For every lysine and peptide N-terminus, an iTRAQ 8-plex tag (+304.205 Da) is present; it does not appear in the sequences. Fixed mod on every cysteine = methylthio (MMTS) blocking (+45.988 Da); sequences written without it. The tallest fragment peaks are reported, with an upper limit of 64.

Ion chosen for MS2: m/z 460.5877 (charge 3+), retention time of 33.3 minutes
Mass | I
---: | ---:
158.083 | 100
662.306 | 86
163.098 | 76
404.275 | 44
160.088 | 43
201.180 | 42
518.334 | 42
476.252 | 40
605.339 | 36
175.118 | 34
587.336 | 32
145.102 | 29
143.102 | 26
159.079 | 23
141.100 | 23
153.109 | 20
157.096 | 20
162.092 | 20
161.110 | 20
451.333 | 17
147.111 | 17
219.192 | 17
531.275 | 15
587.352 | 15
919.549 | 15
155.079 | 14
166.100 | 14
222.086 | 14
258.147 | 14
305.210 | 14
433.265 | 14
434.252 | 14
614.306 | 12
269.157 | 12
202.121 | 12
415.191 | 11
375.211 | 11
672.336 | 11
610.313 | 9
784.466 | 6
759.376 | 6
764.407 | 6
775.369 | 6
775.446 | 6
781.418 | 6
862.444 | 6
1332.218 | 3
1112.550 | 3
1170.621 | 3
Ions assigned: 175.118 (y1 +R), 476.252 (y4 +TAE), 662.306 (y6 +GE), 404.275 (b1 +V), 518.334 (b2 +N), 587.352 (b3-H2O), 305.210 (tag ion)
Possible peptides:
1. VNSLGETAER (very likely, 90%)
Monoisotopic mass: 1378.7359 Da
Bond coverage: 5 of 9
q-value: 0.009
From protein: Spectrin alpha chain, non-erythrocytic 1 (SPTAN1, Q13813)
Species: Homo sapiens
Measured neutral mass: 1378.741 Da
Order not fixed by the main ion series: S3-L4, G5-E6, T7-E9

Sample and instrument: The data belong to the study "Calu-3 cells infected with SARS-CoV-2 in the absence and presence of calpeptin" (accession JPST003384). Source species: Homo sapiens. The sample: strain: Calu-3; material: cells. Digestion: trypsin. Instrument = TripleTOF 5600.